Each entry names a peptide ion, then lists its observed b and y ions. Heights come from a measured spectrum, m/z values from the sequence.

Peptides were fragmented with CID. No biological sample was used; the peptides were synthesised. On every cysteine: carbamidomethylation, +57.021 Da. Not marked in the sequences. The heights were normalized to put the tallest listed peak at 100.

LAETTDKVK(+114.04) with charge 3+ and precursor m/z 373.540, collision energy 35
180.62 1 y2(2+)
185.13 42 b2
244.66 4 y3(2+)
261.16 17 y1
302.18 3 y4(2+)
314.17 6 b3
352.70 12 y5(2+)
360.22 9 y2
403.22 17 y6(2+)
415.22 5 b4
429.73 15 b8(2+)
467.75 38 y7(2+)
488.32 6 y3
503.26 100 y8(2+)
603.35 8 y4
631.29 2 b6
704.39 7 y5
759.39 1 b7
805.44 4 y6

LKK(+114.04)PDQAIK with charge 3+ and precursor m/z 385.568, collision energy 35
147.11 7 y1
242.19 13 b2
242.67 4 b3(2+)
260.20 2 y2
291.19 5 b4(2+)
331.23 11 y3
336.19 36 y6(2+)
348.71 35 b5(2+)
412.73 6 b6(2+)
448.25 11 b7(2+)
457.26 36 y7(2+)
459.29 17 y4
484.32 14 b3
504.80 13 b8(2+)
521.31 100 y8(2+)
574.32 5 y5
671.37 9 y6
696.40 2 b5
895.50 2 b7

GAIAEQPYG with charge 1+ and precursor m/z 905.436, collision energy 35
313.19 1 b4
336.16 2 y3
442.23 7 b5
464.21 3 y4
570.29 27 b6
664.29 5 y6
667.34 4 b7
777.38 8 y7
830.40 100 b8
848.41 2 y8

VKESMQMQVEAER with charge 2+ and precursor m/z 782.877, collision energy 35
228.17 7 b2
304.16 8 y2
357.21 24 b3
366.19 4 y6(2+)
375.20 26 y3
431.71 2 y7(2+)
444.25 6 b4
481.73 3 b8(2+)
495.74 3 y8(2+)
504.24 42 y4
531.26 1 b9(2+)
561.26 3 y9(2+)
575.29 19 b5
595.78 3 b10(2+)
603.31 36 y5
604.77 3 y10(2+)
631.30 2 b11(2+)
669.29 7 y11(2+)
695.82 3 b12(2+)
703.34 22 b6
731.37 49 y6
733.34 77 y12(2+)
834.38 24 b7
862.41 77 y7
962.44 17 b8
990.47 77 y8
1061.51 29 b9
1121.51 32 y9
1190.55 25 b10
1208.54 84 y10
1261.59 10 b11
1337.58 100 y11
1390.63 15 b12

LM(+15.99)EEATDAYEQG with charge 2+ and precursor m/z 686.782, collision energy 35
204.10 7 y2
333.14 21 y3
390.17 7 b3
496.20 61 y4
519.21 21 b4
567.24 32 y5
590.25 43 b5
691.30 11 b6
783.32 32 y7
806.32 36 b7
854.35 14 y8
877.36 93 b8
983.40 7 y9
1040.42 100 b9
1169.47 46 b10

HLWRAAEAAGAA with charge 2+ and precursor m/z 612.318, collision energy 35
251.15 7 b2
360.19 2 y5
368.21 1 b6(2+)
432.73 3 b7(2+)
437.23 1 b3
468.25 15 b8(2+)
487.25 2 y10(2+)
489.23 3 y6
503.76 37 b9(2+)
532.28 55 b10(2+)
543.79 10 y11(2+)
560.27 2 y7
567.79 100 b11(2+)
593.33 2 b4
735.40 4 b6
787.41 4 y9
864.45 7 b7
935.48 6 b8
973.48 16 y10
1006.52 4 b9
1063.54 3 b10
1086.57 3 y11

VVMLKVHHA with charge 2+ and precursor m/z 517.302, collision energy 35
199.14 15 b2
227.11 19 y2
286.19 2 b5(2+)
330.18 19 b3
352.71 4 y6(2+)
364.17 12 y3
404.25 2 b7(2+)
418.23 100 y7(2+)
443.27 13 b4
463.24 28 y4
467.77 27 y8(2+)
472.78 52 b8(2+)
571.36 6 b5
591.34 38 y5
670.43 13 b6
704.42 25 y6
807.49 33 b7
835.46 49 y7
934.53 2 y8

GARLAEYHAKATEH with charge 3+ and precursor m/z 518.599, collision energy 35
156.08 11 y1
199.63 2 b4(2+)
285.17 4 b3
328.67 4 y6(2+)
381.20 3 b7(2+)
386.17 5 y3
397.20 16 y7(2+)
398.25 3 b4
449.73 50 b8(2+)
457.20 13 y4
469.29 19 b5
478.73 100 y8(2+)
485.25 23 b9(2+)
543.25 2 y9(2+)
549.30 14 b10(2+)
578.77 4 y10(2+)
585.30 24 y5
598.33 61 b6
635.31 11 y11(2+)
656.34 34 y6
699.86 60 b13(2+)
713.37 2 y12(2+)
748.88 1 y13(2+)
761.39 24 b7
793.40 3 y7
898.45 7 b8
969.49 5 b9